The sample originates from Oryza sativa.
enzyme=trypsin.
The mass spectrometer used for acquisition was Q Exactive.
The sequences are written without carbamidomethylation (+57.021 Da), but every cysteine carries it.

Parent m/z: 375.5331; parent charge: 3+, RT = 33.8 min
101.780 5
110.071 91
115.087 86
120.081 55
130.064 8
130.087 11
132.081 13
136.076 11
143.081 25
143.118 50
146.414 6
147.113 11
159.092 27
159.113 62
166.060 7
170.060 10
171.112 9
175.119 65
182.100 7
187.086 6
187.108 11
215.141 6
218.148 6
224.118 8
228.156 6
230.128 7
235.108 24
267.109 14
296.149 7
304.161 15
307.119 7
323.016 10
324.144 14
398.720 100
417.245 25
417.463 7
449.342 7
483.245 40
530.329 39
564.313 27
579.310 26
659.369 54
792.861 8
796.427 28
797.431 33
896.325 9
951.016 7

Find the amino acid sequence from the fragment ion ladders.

A neutral mass of 1123.577 Da follows from the precursor at m/z 375.5331 with charge 3+.

From a start of water plus a proton (19.018), the y ions read from the C-terminal end:
y1 175.119: +156.101 = R
y2 304.161: +129.042 = E
y3 417.245: +113.084 = L/I
y4 530.329: +113.084 = L/I
y5 659.369: +129.040 = E
y6 796.427: +137.058 = H
From the last y ion up to MH+: 328.16 = residues left unassigned

What the steps support is <328.16>HELLER; they leave the rest open. L is written for L/I.

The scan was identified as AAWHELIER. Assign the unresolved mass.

Gap 328.16 -> AAW (328.154)
Calculated mass 1123.577 Da; observed 1123.577 Da.

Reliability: very strong, 99%
Labelled peaks:
110.071 → immonium H
115.087 → a2
143.081 → b2
159.092 → immonium W
175.119 → y1
267.109 → HE internal
296.149 → WH-CO internal
304.161 → y2
324.144 → WH internal
398.720 → y6(2+)
417.245 → y3
483.245 → y7-NH3(2+)
530.329 → y4
659.369 → y5
796.427 → y6